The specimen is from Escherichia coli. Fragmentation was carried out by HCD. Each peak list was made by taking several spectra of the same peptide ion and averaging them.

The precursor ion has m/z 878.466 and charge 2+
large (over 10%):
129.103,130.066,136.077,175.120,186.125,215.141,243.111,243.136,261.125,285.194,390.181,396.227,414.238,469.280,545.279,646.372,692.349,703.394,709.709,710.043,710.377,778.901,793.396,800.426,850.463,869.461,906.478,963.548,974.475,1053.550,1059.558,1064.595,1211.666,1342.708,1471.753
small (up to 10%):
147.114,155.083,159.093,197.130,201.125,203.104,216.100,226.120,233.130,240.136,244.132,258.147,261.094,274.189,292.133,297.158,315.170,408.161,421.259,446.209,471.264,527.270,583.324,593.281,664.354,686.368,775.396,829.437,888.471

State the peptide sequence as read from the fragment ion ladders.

Precursor m/z 878.466 at 2+ works out to 1754.917 Da neutral mass.

The y-ion series, read from the C-terminus, with a start of 19.018 (water plus a proton):
y1 175.120: +156.102 = R
y2 274.189: +99.069 = V
y3 421.259: +147.070 = F
y5 646.372: +225.113 = a gap that may be P + Q (this step gives no order)
y6 703.394: +57.022 = G
y7 850.463: +147.069 = F
y8 963.548: +113.085 = L/I
y9 1064.595: +101.047 = T
y10 1211.666: +147.071 = F
y11 1342.708: +131.042 = M
y12 1471.753: +129.045 = E
Spacing between the final y ion and MH+: 284.17 = a gap that may be Q + R (this step gives no order)

Take a proton (1.007) as the start and read the b series from the N-terminus:
b 285.194: +284.187 = a gap that may be K + R (this step gives no order)
b 414.238: +129.044 = E
b 545.279: +131.041 = M
b 692.349: +147.070 = F
b 793.396: +101.047 = T
b 906.478: +113.082 = L/I
b 1053.550: +147.072 = F

These steps get as far as {284.187}EMFTLFG{225.113}FVR, leaving the gaps open. Leu and Ile weigh the same, so both are written L.

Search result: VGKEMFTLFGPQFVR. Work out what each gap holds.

- VGK: calculated 284.185, observed 284.187
- PQ: calculated 225.111, observed 225.113
Whole peptide: calculated 1754.918 Da, measured 1754.917.

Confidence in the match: 99%
Matched peaks: 175.12 = y1, 274.19 = y2, 421.26 = y3, 646.37 = y5, 703.39 = y6, 850.46 = y7, 963.55 = y8, 1064.60 = y9, 1211.67 = y10, 1342.71 = y11, 1471.75 = y12, 800.43 = y13++, 285.19 = b3, 414.24 = b4, 545.28 = b5, 692.35 = b6, 793.40 = b7, 906.48 = b8, 1053.55 = b9, 686.37 = y6-NH3, 396.23 = b4-H2O, 888.47 = b8-H2O, 129.10 = a2, 664.35 = a6, 869.46 = p-H2O++, 155.08 = internal GP, 186.13 = internal GK, 197.13 = internal TL-H2O, 215.14 = internal TL, 226.12 = internal PQ, 240.14 = internal KE-H2O, 258.15 = internal KE, 261.09 = internal EM, 297.16 = internal GKE-H2O, 315.17 = internal GKE, 408.16 = internal EMF, 446.21 = internal GKEM